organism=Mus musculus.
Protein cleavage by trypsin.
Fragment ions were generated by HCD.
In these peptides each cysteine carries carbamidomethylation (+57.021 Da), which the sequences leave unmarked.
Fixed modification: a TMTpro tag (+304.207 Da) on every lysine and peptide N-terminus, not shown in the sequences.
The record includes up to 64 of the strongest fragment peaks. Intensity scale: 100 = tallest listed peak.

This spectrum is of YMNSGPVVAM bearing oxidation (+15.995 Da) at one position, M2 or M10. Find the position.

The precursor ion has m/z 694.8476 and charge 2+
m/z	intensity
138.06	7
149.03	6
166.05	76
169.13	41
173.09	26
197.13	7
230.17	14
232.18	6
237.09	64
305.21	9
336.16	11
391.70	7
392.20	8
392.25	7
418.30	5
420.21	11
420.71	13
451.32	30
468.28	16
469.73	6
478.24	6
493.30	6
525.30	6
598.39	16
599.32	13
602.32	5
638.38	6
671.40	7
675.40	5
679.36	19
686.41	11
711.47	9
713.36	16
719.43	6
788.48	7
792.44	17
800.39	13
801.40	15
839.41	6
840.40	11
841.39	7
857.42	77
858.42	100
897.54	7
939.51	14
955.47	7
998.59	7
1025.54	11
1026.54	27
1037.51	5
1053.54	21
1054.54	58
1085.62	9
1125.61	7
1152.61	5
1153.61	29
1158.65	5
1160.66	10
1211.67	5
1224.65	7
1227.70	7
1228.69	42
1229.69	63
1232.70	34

The modification is located at M10, i.e. YMNSGPVVAM[+15.9949]. y1 at 166.05, y2 at 237.09 and b5 at 857.42 can be matched with the modification on M10, but not with it on M2.

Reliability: 99%
Matched peaks:
* 166.05 = y1
* 237.09 = y2
* 336.16 = y3
* 468.28 = b1
* 599.32 = b2
* 713.36 = b3
* 800.39 = b4
* 857.42 = b5
* 1053.54 = b7
* 1152.61 = b8
* 173.09 = y2-CH4SO
* 525.30 = y6-CH4SO
* 839.41 = b5-H2O
* 1025.54 = a7
* 305.21 = tag ion